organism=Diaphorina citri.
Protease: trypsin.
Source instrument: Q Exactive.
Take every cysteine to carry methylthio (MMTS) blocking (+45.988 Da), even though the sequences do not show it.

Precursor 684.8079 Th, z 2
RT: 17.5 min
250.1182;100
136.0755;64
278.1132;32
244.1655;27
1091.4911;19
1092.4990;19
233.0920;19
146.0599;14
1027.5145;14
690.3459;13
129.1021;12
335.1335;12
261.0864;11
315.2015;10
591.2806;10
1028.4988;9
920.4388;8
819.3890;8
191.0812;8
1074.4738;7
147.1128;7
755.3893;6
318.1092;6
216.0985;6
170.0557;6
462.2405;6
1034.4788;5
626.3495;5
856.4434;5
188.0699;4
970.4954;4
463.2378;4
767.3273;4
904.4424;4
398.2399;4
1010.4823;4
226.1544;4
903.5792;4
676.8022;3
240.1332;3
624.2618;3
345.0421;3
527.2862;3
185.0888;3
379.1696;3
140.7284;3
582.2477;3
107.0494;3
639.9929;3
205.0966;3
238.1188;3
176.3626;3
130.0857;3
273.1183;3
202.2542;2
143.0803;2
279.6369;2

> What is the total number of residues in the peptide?
Its length is 12 residues.

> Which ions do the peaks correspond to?
129.1021 (y_1-H2O+); 130.0857 (y_1-NH3+); 136.0755 (Imm-Y); 147.1128 (y_1+); 216.0985 (int NT); 226.1544 (y_2-H2O+); 244.1655 (y_2+); 250.1182 (a_2+); 261.0864 (b_2-NH3+); 273.1183 (int GNT); 278.1132 (b_2+); 315.2015 (y_3+); 318.1092 (b_3-NH3+); 335.1335 (b_3+); 398.2399 (y_4-CH4SO+); 462.2405 (y_4+); 591.2806 (y_5+); 626.3495 (y_6-CH4SO+); 690.3459 (y_6+); 755.3893 (y_7-CH4SO+); 819.3890 (y_7+); 856.4434 (y_8-CH4SO+); 920.4388 (y_8+); 1034.4788 (y_9+); 1074.4738 (y_10-NH3+); 1091.4911 (y_10+); 1092.4990 (y_10+ isotope)

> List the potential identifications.
NYGNTEVEM(ox)APK
Posterior probability: 99%
Other possibilities: none in contention

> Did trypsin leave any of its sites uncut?
There are none.

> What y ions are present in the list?
y1, y2, y3, y4, y5, y6, y7, y8, y9 and y10.